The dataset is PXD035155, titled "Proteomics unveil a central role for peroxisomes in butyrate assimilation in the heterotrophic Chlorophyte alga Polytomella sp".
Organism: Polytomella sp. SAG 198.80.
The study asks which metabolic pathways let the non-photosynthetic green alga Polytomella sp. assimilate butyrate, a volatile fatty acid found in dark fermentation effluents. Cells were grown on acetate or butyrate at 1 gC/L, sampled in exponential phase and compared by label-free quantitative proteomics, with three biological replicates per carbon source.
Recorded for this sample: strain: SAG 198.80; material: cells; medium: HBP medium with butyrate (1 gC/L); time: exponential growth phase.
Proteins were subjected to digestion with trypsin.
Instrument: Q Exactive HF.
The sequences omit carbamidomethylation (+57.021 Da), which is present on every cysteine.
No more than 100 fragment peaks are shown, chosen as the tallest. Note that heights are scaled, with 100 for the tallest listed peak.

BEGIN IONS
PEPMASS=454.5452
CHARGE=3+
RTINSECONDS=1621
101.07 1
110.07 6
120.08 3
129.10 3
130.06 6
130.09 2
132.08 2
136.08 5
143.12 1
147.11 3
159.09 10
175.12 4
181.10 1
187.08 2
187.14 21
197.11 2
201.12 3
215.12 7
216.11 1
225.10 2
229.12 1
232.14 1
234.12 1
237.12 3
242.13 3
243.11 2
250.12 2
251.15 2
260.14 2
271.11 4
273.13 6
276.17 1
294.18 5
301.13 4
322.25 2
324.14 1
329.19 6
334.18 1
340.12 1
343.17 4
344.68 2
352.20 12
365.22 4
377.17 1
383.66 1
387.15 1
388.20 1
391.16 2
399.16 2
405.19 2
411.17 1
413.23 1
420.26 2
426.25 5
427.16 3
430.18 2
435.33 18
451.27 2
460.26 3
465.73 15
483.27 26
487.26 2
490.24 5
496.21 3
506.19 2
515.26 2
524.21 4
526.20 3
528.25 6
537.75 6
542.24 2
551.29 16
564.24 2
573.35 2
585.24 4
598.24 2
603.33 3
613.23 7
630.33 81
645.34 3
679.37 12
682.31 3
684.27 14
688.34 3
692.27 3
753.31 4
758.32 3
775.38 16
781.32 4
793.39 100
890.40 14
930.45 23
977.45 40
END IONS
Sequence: WTPSDSHWAFK
Confidence: high, 99%
Lower-ranked matches: n/a
Mods: none | Elemental formula: C65H84N16O17 | Calculated monoisotopic mass: 1360.6200 Da | Bonds covered: 9 of 10 | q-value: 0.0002 | Protein: 1,4-alpha-glucan branching enzyme (PPAR00522_LOCUS14959, A0A7S0YKA0) | Position in protein: 265-275 | Observed mass: 1360.614 Da | Order not shown by the fragments: W1-T2
Fragment assignments:
ion	m/z
y1	147.11
y2	294.18
y3	365.22
y4	551.29
y5	688.34
y5++	344.68
y6	775.38
y6++	388.20
y7	890.40
y8	977.45
y9++	537.75
y1-H2O	129.10
y1-NH3	130.09
y2-H2O	276.17
a2	260.14
int. DSH	340.12
int. WAF	405.19
int. SHW	411.17
int. SDSH	427.16
int. PSDSH	524.21
int. DSHW	526.20
Imm-H	110.07
Imm-F	120.08
Imm-W	159.09